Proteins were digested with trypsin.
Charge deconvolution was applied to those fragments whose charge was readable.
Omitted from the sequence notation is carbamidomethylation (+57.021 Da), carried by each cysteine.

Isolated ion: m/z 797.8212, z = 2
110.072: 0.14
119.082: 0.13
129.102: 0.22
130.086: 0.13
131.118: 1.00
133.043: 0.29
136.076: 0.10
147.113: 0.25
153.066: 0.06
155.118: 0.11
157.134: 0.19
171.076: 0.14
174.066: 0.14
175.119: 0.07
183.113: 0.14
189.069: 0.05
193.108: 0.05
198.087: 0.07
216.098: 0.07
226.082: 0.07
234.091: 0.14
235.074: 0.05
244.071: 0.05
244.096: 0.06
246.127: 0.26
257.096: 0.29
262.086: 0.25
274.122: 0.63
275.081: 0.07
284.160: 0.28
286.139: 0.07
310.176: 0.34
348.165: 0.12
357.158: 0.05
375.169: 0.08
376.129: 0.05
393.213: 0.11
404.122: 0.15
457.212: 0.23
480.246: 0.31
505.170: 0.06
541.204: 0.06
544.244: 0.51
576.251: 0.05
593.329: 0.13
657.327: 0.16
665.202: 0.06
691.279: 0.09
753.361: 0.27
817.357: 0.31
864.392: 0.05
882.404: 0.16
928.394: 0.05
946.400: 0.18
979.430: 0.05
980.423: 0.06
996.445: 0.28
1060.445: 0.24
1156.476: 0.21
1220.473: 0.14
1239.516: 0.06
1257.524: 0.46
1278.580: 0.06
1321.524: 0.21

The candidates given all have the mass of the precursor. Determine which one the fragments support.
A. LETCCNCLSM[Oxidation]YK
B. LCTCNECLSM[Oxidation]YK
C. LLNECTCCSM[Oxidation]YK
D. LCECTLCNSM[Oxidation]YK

Answer: B
Matched fragment ions of the b and y series: 6 for A, 12 for B, 4 for C and 6 for D.

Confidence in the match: almost certain
Peaks accounted for:
y1+ +K	147.113
y2+ +Y	310.176
y3+ +M[Oxidation]	457.212
y4+ +S	544.244
y5+ +L	657.327
y6+ +C	817.357
y7+ +E	946.400
y8+ +N	1060.445
y9+ +C	1220.473
y10+ +T	1321.524
b2+ +LC	274.122
b3+ +T	375.169
y1-H2O+	129.102
y1-NH3+	130.086
y3-CH4SO+	393.213
y4-CH4SO+	480.246
y5-CH4SO+	593.329
y6-CH4SO+	753.361
y7-CH4SO+	882.404
y7-H2O+	928.394
y8-CH4SO+	996.445
y9-CH4SO+	1156.476
y10-CH4SO+	1257.524
b3-H2O+	357.158
a2+	246.127
internal TCN	376.129
internal CNE	404.122
internal TCNE	505.170
Imm-C(cam)	133.043
Imm-Y	136.076